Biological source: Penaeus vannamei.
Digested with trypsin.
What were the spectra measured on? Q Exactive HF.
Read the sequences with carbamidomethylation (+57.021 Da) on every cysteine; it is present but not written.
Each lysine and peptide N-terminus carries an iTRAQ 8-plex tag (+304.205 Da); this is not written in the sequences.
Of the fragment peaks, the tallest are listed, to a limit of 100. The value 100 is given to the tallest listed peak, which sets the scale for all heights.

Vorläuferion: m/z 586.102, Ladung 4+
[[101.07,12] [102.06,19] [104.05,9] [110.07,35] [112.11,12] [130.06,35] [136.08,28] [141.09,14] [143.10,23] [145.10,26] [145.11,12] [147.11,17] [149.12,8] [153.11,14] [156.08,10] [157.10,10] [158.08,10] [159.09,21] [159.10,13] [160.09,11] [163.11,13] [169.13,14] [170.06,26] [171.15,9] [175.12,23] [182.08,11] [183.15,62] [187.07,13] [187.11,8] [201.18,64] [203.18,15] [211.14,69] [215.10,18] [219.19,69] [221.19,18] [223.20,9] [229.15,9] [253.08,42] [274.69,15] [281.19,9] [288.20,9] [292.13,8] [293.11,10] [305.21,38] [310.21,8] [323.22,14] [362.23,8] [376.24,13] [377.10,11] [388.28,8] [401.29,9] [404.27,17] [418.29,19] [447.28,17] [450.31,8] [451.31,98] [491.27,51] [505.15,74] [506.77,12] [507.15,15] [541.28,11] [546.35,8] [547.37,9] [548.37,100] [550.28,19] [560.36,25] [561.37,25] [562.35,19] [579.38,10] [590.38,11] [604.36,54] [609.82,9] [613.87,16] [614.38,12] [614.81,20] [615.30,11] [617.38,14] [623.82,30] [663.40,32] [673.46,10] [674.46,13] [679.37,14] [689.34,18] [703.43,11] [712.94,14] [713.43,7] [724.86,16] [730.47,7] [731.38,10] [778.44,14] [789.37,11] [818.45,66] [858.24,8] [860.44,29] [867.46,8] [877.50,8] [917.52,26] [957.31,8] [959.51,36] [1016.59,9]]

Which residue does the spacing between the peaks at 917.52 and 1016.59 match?
The distance between the peaks is 99.07, which fits the residue mass of valine (V), 99.07.

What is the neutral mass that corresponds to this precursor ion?
Mass (neutral) 2340.379 Da, computed as (m/z − 1.00728) × 4.

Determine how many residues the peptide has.
Residues: 13.

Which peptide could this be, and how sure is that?
GEIVDVVVMKDPK
Reliability: 99%

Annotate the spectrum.
102.06 imm. E; 104.05 imm. M; 274.69 y2++; 362.23 b1; 451.31 y1; 491.27 b2; 548.37 y2; 604.36 b3; 613.87 y5++; 663.40 y3; 679.37 internal-MKD; 703.43 b4; 712.94 y7++; 778.44 internal-VMKD; 818.45 b5; 917.52 b6; 1016.59 b7

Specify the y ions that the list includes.
y1, y2, y3, y5 and y7.

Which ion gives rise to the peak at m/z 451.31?
Peak at m/z 451.31, assigned y1: the last residue (K), charge 1+.

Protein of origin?
Heterogeneous nuclear ribonucleoprotein 87F (A0A976YHH5), residues 37 to 49 (other genes whose proteins hold it: 2).

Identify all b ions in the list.
b1, b2, b3, b4, b5, b6 and b7.